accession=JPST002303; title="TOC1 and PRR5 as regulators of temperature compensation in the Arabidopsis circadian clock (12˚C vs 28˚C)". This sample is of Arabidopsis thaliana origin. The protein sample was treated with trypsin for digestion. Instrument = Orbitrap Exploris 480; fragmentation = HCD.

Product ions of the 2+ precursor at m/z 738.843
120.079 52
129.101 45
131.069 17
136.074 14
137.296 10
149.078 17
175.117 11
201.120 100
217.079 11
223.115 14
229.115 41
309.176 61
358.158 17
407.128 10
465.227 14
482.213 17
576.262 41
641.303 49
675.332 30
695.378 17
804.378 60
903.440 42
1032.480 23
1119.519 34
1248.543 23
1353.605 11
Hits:
- DIESEVEVSQEGR (0.99)
Modifications: none
Chemical formula: C59H97N17O27
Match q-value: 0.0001
Neutral mass: 1475.671 Da
Order not shown by the fragments: D1-I2, S9-G12
Matched peaks:
- y1, 175.117
- a2, 201.120
- internal ES, 217.079
- b2, 229.115
- b3, 358.158
- y5, 576.262
- y6, 675.332
- y7, 804.378
- y8, 903.440
- y9, 1032.480
- y10, 1119.519
- y11, 1248.543